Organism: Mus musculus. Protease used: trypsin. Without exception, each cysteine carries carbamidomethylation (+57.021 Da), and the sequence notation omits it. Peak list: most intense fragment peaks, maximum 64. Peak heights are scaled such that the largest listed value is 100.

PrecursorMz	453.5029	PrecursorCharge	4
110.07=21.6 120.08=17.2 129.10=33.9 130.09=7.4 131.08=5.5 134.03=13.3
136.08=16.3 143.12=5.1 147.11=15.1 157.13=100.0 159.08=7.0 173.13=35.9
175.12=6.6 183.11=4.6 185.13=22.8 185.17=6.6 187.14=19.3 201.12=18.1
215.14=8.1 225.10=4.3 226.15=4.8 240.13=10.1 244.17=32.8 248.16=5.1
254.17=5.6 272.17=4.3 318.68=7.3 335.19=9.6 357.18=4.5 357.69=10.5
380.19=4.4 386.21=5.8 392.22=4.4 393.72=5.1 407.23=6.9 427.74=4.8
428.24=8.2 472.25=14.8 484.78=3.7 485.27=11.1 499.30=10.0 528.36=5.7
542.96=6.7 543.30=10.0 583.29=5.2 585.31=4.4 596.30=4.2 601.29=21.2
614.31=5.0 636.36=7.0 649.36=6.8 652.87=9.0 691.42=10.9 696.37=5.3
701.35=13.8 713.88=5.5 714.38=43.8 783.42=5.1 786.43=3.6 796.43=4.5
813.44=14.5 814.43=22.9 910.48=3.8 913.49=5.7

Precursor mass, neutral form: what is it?
First m/z − 1.00728, then × 4: 1809.982 Da.

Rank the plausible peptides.
AISLEKGEGLVLEHSTK 99%

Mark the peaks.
[(147.11, "y1+"), (248.16, "y2+"), (335.19, "y3+"), (472.25, "y4+"), (601.29, "y5+"), (714.38, "y6+"), (357.69, "y6++"), (813.44, "y7+"), (407.23, "y7++"), (585.31, "y11++"), (649.36, "y12++"), (713.88, "y13++"), (542.96, "y15+++"), (185.13, "b2+"), (129.10, "y1-H2O+"), (130.09, "y1-NH3+"), (583.29, "y5-H2O+"), (696.37, "y6-H2O+"), (157.13, "a2+"), (244.17, "a3+"), (173.13, "internal IS-CO"), (183.11, "internal IS-H2O"), (201.12, "internal IS"), (225.10, "internal HS"), (357.18, "internal GEGL"), (380.19, "internal LEH"), (110.07, "imm(H)"), (543.30, "y15+++ isotope")]

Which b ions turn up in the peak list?
b2.

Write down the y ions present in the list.
y1, y2, y3, y4, y5, y6, y7, y11, y12, y13 and y15.